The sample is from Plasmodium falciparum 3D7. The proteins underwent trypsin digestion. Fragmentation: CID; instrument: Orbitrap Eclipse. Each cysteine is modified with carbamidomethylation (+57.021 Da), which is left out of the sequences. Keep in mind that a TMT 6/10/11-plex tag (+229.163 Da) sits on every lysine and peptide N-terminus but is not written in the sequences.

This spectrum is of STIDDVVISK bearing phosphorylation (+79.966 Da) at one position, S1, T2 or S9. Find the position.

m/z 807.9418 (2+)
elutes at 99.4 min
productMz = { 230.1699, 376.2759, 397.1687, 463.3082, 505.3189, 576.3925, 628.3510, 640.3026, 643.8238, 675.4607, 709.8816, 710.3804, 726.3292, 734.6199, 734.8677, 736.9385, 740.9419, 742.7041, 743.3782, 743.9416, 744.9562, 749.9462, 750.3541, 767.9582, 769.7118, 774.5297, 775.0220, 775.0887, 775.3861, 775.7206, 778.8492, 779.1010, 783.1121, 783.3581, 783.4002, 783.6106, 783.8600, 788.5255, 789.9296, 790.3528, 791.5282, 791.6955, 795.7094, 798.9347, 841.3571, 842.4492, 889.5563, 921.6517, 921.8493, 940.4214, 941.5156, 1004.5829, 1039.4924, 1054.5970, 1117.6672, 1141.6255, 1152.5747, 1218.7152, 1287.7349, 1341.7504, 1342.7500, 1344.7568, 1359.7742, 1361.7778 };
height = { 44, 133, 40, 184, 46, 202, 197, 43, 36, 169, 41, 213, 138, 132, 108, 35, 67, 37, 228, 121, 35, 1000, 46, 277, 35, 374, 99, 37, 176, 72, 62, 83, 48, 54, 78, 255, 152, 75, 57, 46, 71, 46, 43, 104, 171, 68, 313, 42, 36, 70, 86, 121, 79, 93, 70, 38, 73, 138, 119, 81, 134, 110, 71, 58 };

The signal assigned to b(1) at 397.1687 and y(9) at 1218.7152 is compatible with S1 and not with T2. A modification at S1 accounts for y(3) at 576.3925, y(5) at 774.5297 and y(6) at 889.5563, whereas one at S9 does not. S1 is the modified position, so the peptide reads S(+79.97)TIDDVVISK.

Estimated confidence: 98%
Marked peaks:
230.1699 cleaved tag
376.2759 y(1)
397.1687 b(1)
463.3082 y(2)
576.3925 y(3)
628.3510 b(4)-H3PO4
675.4607 y(4)
726.3292 b(4)
743.3782 b(5)-H3PO4
774.5297 y(5)
798.9347 precursor-H2O++
841.3571 b(5)
842.4492 b(6)-H3PO4
889.5563 y(6)
940.4214 b(6)
941.5156 b(7)-H3PO4
1004.5829 y(7)
1039.4924 b(7)
1054.5970 b(8)-H3PO4
1117.6672 y(8)
1141.6255 b(9)-H3PO4
1152.5747 b(8)
1218.7152 y(9)